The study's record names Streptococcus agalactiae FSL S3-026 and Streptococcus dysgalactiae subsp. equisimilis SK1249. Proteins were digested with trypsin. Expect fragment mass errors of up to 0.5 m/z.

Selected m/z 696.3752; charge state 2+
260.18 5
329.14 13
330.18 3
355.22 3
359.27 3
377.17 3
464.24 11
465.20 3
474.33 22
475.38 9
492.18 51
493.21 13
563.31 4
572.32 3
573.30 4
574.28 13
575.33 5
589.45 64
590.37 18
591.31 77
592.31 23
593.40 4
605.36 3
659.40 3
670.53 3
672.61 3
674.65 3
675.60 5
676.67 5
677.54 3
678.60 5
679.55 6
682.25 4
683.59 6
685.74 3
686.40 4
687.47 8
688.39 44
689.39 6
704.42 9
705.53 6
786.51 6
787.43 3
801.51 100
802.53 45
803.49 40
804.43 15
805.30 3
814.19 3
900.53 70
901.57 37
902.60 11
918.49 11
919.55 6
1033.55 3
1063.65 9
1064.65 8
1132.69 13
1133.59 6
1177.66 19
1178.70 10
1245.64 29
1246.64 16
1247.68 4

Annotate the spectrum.
y2 +IK = 260.18, y3 +V = 359.27, y4 +D = 474.33, y5 +D = 589.45, y6 +V = 688.39, y7 +I = 801.51, y8 +V = 900.53, y9 +Y = 1063.65, y10 +N = 1177.66, b3 +DVN = 329.14, b4 +Y = 492.18, b5 +V = 591.31, b6 +I = 704.42, b8 +VD = 918.49, b9 +D = 1033.55, b10 +V = 1132.69, b11 +I = 1245.64, y5-NH3 = 572.32, y6-H2O = 670.53, b5-H2O = 573.30, b5-NH3 = 574.28, b6-H2O = 686.40, b7-NH3 = 786.51, a4 = 464.24, a5 = 563.31, y4 isotope = 475.38, b4 isotope = 493.21, b5-NH3 isotope = 575.33, y5 isotope = 590.37, b5 isotope = 592.31, y6 isotope = 689.39, b7-NH3 isotope = 787.43, y7 isotope = 802.53, y8 isotope = 901.57, b8 isotope = 919.55, y9 isotope = 1064.65, b10 isotope = 1133.59, y10 isotope = 1178.70, b11 isotope = 1246.64

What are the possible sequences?
DVNYVIVDDVIK
Est. probability: 99%